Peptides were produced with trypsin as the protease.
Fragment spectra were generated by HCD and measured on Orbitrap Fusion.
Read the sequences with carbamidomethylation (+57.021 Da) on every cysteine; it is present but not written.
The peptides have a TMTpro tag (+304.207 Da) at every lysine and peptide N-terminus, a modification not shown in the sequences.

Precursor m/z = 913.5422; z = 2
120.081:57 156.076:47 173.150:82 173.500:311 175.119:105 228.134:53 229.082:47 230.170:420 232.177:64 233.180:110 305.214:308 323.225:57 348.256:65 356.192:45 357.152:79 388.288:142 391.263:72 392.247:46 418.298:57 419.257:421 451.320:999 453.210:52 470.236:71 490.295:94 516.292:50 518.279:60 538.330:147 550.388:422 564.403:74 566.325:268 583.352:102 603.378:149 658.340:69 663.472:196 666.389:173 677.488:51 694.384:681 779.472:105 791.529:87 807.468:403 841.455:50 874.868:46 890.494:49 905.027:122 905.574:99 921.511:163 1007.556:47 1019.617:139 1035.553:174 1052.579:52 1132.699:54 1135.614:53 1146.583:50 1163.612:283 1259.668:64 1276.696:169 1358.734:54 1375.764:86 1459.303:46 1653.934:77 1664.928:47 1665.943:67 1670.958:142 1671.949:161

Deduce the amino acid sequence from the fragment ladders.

The precursor sits at m/z 913.5422 with charge 2+, so the neutral mass is 1825.070 Da.

Reading from the C-terminal end, the y series starts at water plus a proton (19.018):
y1 451.320: +432.302 = K(+304.21)
y2 550.388: +99.068 = V
y3 663.472: +113.084 = L/I
y4 791.529: +128.057 = Q
y5 905.574: +114.045 = N
y6 1019.617: +114.043 = N
y7 1132.699: +113.082 = L/I
The whole peptide (MH+) lies 693.38 above the last y ion, matching a stretch that the mass alone does not identify

b series | from N-terminus | start H+ (1.007):
b1 419.257: +418.250 = N with the terminal +304.21
b2 566.325: +147.068 = F
b3 694.384: +128.059 = Q
b4 807.468: +113.084 = L/I
b5 921.511: +114.043 = N
b6 1035.553: +114.042 = N
b7 1163.612: +128.059 = Q
b8 1276.696: +113.084 = L/I
b9 1375.764: +99.068 = V
Delta (MH+ - H2O - last b): 432.30 = K(+304.21)

The peptide matched here is NFQINNQIVK; its mass is calculated as 1825.071 Da. The steps do not tell L from I, so the letters chosen there are not shown by the ladders.

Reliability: almost certain, 99%
Matched peaks: immonium F at 120.081, int IN at 228.134, whole tag at 305.214, int QIN at 356.192, int NNQ at 357.152, a1 at 391.263, b1 at 419.257, y1 at 451.320, int QINN at 470.236, a2 at 538.330, y2 at 550.388, b2 at 566.325, y3 at 663.472, a3 at 666.389, b3 at 694.384, a4 at 779.472, y4 at 791.529, b4 at 807.468, p-NH3^2+ at 905.027, y5 at 905.574, b5 at 921.511, a6 at 1007.556, y6 at 1019.617, b6 at 1035.553, y7 at 1132.699, a7 at 1135.614, b7-NH3 at 1146.583, b7 at 1163.612, b8-NH3 at 1259.668, b8 at 1276.696, b9-NH3 at 1358.734, b9 at 1375.764